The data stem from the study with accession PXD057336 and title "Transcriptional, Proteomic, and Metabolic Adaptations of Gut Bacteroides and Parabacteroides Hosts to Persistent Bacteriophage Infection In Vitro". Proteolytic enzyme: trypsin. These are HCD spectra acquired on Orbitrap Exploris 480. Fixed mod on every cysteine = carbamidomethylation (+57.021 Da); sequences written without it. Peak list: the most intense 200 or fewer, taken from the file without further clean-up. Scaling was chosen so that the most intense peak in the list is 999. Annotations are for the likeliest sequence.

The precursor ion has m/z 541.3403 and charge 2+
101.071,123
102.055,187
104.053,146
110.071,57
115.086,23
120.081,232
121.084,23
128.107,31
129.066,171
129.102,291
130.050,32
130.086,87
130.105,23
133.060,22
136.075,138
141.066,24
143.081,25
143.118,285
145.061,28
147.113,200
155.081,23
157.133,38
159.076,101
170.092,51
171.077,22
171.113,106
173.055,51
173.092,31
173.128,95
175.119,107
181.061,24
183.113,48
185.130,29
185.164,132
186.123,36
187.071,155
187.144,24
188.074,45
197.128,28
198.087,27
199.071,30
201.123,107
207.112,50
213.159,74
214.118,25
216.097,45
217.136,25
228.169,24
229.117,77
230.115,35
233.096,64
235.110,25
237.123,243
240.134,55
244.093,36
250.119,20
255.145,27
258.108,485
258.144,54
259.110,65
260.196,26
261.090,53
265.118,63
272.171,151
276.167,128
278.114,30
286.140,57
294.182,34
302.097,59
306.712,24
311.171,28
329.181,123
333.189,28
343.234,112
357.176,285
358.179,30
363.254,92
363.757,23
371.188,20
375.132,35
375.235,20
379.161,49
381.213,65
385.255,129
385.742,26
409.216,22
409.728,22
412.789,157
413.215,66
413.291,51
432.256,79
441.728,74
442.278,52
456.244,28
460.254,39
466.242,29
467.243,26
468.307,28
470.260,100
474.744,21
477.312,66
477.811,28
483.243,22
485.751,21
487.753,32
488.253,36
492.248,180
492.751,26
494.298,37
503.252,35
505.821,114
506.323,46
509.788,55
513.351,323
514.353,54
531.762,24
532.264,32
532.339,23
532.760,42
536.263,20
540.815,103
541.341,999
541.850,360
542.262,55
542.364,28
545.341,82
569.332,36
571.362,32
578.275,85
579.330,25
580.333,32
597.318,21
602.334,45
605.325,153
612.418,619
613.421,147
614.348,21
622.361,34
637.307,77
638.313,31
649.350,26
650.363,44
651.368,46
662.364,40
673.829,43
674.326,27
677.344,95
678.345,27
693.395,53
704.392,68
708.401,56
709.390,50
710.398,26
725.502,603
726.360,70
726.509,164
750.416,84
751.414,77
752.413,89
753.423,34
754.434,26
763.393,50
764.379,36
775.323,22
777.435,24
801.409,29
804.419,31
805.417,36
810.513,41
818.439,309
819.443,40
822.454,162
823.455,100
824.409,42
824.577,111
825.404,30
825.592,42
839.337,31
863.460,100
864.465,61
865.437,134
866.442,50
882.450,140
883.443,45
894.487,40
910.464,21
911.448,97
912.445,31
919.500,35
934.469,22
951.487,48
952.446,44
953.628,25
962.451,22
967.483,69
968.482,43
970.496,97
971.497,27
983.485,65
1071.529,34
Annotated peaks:
p^2 541.341
y5 612.418
y6 725.502
b3 258.108
y4 513.351
b4 357.176
E immonium 102.055
b2 129.066
y6 13C 726.509
y7^2 412.789
y2 272.171
y5 13C 613.421
y3 385.255
a4 329.181
a2 101.071
y9^2 505.821
y7 824.577
y1 175.119
b5 470.260
y6^2 363.254
y8^2 477.312
b3 13C 259.110
internal-GEV 286.140
y4 13C 514.353
y7^2 13C 413.291
y9^2 13C 506.323
b8 810.513
b6 569.332
a3 230.115
b4 13C 358.179
y8-18^2 468.307
y8^2 13C 477.811
y2-17 255.145
y5^2 306.712
y6^2 13C 363.757
p-18^2 532.339
Interpretation: AGEVIVKIPR
ID confidence: 50%
Other candidates: AGEVLVKIPR, probability 50%
I/L variants: identical fragment masses.
Precursor neutral mass: 1080.666 Da